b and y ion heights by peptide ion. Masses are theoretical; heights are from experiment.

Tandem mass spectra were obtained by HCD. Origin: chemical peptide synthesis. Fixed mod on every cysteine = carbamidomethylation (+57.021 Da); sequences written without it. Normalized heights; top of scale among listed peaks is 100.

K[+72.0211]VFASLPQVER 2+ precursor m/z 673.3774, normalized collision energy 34
175.119	10	y1
300.192	21	b2
303.168	1	b5^2+
304.162	2	y2
314.674	1	y5^2+
403.230	2	y3
447.260	11	b3
518.297	1	b4
531.289	1	y4
605.329	1	b5
628.341	31	y5
741.425	8	y6
828.457	28	y7
899.495	29	y8
1046.563	100	y9
1145.631	11	y10

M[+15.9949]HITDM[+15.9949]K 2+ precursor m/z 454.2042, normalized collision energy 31
147.113	23	y1
285.102	66	b2
294.148	100	y2
312.157	4	y5^2+
380.687	16	y6^2+
381.151	3	b6^2+
398.186	38	b3
499.233	7	b4
510.223	25	y4
614.260	68	b5
623.307	68	y5
760.366	5	y6
761.296	4	b6

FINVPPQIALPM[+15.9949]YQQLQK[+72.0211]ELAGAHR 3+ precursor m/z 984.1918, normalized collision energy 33
175.119	54	y1
261.160	80	b2
375.203	100	b3
440.236	14	y4
474.271	11	b4
511.274	14	y5
597.833	8	y10^2+
624.358	16	y6
753.400	16	y7
929.467	20	y15^2+
953.516	19	y8
1081.575	16	y9
1239.152	45	y21^2+
1322.718	13	y11
1857.928	15	y15

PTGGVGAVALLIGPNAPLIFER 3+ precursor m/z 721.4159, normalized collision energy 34
175.119	44	y1
199.108	8	b2
313.151	8	b4
412.219	15	b5
451.230	15	y3
540.278	21	b7
564.314	12	y4
639.346	15	b8
677.398	13	y5
710.383	56	b9
774.451	88	y6
823.467	41	b10
845.488	21	y7
936.551	17	b11
1056.584	71	y9
1113.605	100	y10
1226.689	20	y11

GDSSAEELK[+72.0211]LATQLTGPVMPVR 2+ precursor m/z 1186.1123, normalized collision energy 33
175.119	100	y1
371.240	46	y3
418.157	6	b5
502.281	20	y4
676.242	11	b7
698.402	16	y6
755.423	42	y7
789.326	13	b8
856.471	35	y8
969.555	19	y9
989.442	10	b9
1097.614	11	y10
1198.661	27	y11
1269.698	49	y12
1382.782	24	y13

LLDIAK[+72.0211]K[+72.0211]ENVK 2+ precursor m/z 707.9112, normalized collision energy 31
147.113	23	y1
227.175	54	b2
246.181	7	y2
342.202	100	b3
360.224	20	y3
445.253	4	y6^2+
455.286	5	b4
480.772	8	y7^2+
489.267	30	y4
526.324	5	b5
537.314	3	y8^2+
594.827	1	y9^2+
634.858	1	b10^2+
651.369	2	y10^2+
689.383	56	y5
726.440	3	b6
889.499	53	y6
926.556	1	b7
960.536	93	y7
1055.598	1	b8
1073.620	23	y8
1188.647	70	y9
1268.710	1	b10
1301.731	6	y10

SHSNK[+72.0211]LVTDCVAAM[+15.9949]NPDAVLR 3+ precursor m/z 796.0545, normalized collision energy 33
175.119	32	y1
225.098	17	b2
288.203	20	y2
312.130	3	b3
313.648	9	b5^2+
335.698	10	y6^2+
370.190	10	b6^2+
387.271	9	y3
419.725	16	b7^2+
426.173	6	b4
458.309	40	y4
466.237	3	y8^2+
470.248	13	b8^2+
527.762	7	b9^2+
573.336	12	y5
626.289	39	b5
666.824	3	y12^2+
670.388	100	y6
724.337	4	y13^2+
739.373	71	b6
784.431	72	y7
838.442	81	b7
931.467	44	y8
939.489	26	b8
1002.504	43	y9
1054.516	22	b9
1073.541	59	y10
1172.609	9	y11

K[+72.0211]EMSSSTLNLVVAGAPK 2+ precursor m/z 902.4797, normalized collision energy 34
147.113	10	y1
244.166	53	y2
315.203	10	y3
330.166	100	b2
372.224	23	y4
443.261	40	y5
461.206	48	b3
542.330	34	y6
548.238	6	b4
641.398	15	y7
754.482	9	y8
868.525	21	y9
981.609	15	y10
1050.477	5	b9
1082.657	11	y11
1163.561	4	b10
1169.689	21	y12
1256.721	23	y13
1343.753	28	y14
1474.793	28	y15

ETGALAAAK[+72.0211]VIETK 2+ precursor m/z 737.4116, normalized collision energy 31
147.113	20	y1
231.098	24	b2
248.160	30	y2
288.119	31	b3
359.156	40	b4
377.203	30	y3
466.277	1	y8^2+
472.240	16	b5
490.287	50	y4
501.795	1	y9^2+
543.277	13	b6
549.314	1	b11^2+
558.337	6	y10^2+
589.356	33	y5
614.314	3	b7
685.352	3	b8
789.472	33	y6
860.509	53	y7
885.468	3	b9
931.546	100	y8
1002.583	99	y9
1097.620	5	b11
1115.667	44	y10
1186.704	5	y11
1243.726	16	y12
1344.773	1	y13